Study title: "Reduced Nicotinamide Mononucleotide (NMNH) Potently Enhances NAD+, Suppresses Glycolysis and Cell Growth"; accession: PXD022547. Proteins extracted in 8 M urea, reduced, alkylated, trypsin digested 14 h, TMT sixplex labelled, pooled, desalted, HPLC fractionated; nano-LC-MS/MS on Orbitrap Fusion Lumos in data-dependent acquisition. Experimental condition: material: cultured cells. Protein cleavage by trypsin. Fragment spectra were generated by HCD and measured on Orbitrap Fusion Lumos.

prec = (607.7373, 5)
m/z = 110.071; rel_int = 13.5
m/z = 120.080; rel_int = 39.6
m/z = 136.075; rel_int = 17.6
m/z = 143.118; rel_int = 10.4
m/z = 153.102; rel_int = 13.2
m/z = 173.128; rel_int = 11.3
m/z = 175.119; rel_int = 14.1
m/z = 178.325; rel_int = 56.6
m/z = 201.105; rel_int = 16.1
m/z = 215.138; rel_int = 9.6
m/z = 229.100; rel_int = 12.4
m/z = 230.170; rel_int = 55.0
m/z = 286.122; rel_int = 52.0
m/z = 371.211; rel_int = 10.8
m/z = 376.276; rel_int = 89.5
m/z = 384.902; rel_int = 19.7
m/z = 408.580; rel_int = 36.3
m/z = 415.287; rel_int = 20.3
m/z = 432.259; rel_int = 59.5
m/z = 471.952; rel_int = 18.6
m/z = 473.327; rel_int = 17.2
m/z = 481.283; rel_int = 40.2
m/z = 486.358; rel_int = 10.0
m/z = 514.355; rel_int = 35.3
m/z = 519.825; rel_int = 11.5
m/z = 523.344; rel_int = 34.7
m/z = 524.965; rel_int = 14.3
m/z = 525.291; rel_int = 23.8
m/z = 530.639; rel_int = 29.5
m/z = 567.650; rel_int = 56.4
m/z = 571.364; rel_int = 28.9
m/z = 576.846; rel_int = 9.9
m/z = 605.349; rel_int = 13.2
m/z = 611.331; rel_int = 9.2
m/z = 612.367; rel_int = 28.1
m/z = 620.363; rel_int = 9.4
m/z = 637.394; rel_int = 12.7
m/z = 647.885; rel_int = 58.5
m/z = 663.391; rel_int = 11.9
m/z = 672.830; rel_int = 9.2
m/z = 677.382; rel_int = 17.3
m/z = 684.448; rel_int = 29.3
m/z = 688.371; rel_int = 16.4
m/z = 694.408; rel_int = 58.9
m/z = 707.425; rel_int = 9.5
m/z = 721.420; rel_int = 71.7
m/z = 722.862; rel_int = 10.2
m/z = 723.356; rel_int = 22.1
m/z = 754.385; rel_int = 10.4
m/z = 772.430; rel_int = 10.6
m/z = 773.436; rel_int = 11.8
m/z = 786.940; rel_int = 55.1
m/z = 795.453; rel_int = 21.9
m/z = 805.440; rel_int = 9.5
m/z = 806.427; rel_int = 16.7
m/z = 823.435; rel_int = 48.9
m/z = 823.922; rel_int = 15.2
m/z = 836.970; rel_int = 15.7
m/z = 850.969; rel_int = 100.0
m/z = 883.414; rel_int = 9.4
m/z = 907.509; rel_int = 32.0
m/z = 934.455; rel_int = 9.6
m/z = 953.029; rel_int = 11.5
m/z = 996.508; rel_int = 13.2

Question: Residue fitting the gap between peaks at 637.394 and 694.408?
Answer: The step is 57.014; glycine (G) has residue mass 57.021 and matches it.

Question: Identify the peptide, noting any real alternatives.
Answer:
* (+229.16)-SK(+229.16)LNHNAAFMQIPMGLEGNFK(+229.16), 99%

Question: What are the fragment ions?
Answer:
376.276	y1
523.344	y2
637.394	y3
694.408	y4
611.331	y9^2
519.825	b5^2
576.846	b6^2
384.902	b6^3
612.367	b7^2
408.580	b7^3
647.885	b8^2
432.259	b8^3
721.420	b9^2
481.283	b9^3
786.940	b10^2
524.965	b10^3
850.969	b11^2
567.650	b11^3
907.509	b12^2
605.349	b12^3
620.363	y3-NH3
677.382	y4-NH3
805.440	y5-H2O
806.427	y5-NH3
201.105	int PM-CO
229.100	int PM
286.122	int PMG
110.071	imm. H
120.080	imm. F
230.170	whole tag

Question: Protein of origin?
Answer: Elongation factor G, mitochondrial (GFM1, Q96RP9), residues 192 to 212.